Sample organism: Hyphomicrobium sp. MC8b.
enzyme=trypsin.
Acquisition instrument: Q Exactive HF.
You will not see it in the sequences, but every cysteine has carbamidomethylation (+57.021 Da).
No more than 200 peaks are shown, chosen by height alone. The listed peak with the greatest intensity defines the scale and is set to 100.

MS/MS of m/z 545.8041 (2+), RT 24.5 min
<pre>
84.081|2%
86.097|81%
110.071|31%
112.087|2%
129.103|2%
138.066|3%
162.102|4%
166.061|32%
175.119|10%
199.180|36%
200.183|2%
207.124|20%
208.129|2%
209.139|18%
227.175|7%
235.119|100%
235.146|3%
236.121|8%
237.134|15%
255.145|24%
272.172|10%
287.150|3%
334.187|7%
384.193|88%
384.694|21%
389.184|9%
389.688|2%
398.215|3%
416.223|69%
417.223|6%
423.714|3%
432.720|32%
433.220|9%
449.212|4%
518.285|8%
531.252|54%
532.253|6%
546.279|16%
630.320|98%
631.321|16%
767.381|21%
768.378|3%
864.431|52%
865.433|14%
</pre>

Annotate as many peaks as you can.
175.119 is y1, 272.172 is y2, 416.223 is y4, 531.252 is y5, 630.320 is y6, 767.381 is y7, 384.193 is y7^2+, 864.431 is y8, 432.720 is y8^2+, 227.175 is b2, 255.145 is y2-17, 398.215 is y4-18, 423.714 is y8-18^2+, 199.180 is a2, 207.124 is internal PH-28, 209.139 is internal HV-28, 235.119 is internal PH, 237.134 is internal HV, 334.187 is internal PHV, 449.212 is internal PHVD, 86.097 is L/I immonium, 110.071 is H immonium, 112.087 is R-17 immonium, 200.183 is a2 iso1, 208.129 is internal PH-28 iso1, 236.121 is internal PH iso1, 384.694 is y7^2+ iso1, 417.223 is y4 iso1, 433.220 is y8^2+ iso1, 532.253 is y5 iso1, 631.321 is y6 iso1, 768.378 is y7 iso1, 865.433 is y8 iso1

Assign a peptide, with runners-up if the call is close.
- IIPHVDGSPR, 99%

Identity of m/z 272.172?
That peak, m/z 272.172, is y2: the last 2 residues (PR), charge 1+.

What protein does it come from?
Acetoacetate decarboxylase (adc, N0B5W6, Hyphomicrobium denitrificans), residues 171 to 180.